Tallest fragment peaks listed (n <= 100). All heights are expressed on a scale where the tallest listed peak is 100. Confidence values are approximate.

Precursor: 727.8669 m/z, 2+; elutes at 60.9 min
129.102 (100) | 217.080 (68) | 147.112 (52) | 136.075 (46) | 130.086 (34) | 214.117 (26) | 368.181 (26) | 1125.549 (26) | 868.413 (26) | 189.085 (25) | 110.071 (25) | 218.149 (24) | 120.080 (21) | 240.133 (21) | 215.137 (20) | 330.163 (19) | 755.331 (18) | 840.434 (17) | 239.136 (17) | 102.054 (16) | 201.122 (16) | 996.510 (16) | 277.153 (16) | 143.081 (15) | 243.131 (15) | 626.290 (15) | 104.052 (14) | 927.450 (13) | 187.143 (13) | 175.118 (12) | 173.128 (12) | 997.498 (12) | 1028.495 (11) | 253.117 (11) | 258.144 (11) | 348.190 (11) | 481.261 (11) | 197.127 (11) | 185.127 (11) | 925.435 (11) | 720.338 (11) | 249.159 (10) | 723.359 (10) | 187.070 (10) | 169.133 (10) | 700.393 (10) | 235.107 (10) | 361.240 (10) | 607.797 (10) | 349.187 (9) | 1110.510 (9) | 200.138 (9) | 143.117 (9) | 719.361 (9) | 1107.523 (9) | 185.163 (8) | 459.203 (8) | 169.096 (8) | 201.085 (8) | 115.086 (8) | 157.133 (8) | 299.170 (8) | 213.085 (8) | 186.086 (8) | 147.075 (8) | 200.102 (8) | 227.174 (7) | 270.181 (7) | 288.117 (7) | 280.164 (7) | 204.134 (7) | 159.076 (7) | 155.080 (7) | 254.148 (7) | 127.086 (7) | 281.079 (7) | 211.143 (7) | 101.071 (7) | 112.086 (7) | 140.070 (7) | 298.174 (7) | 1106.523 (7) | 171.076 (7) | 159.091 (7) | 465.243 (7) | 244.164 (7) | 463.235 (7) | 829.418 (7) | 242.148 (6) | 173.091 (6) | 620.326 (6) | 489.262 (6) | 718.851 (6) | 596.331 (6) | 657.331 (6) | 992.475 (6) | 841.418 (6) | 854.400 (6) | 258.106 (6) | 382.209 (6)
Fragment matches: 147.11: y1 +K | 218.15: y2 +A | 349.19: y3 +M | 463.24: y4 +N | 626.29: y5 +Y | 755.33: y6 +E | 868.41: y7 +L | 996.51: y8 +K | 1125.55: y9 +E | 217.08: b2 +SQ(+0.98) | 330.16: b3 +I | 459.20: b4 +E | 829.42: b7 +KLE | 992.48: b8 +Y | 1106.52: b9 +N | 129.10: y1-18 | 130.09: y1-17 | 200.14: y2-18 | 201.12: y2-17 | 189.09: a2 | 718.85: p-18^2+ | 102.05: Imm-E | 104.05: Imm-M | 136.08: Imm-Y | 1107.52: b9 isotope
Proposed peptides:
- SQ(+0.98)IEKLEYNMAK (confidence 0.98)
Mods: deamidation on Q2
Formula: C63H103N15O22S
Monoisotopic mass: 1453.7123 Da
Intensity explained: 43%
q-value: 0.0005
Residues whose order the peaks leave open: S1-Q2

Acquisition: Protease for the digest: trypsin. Instrument: Q Exactive Plus; fragmentation: HCD.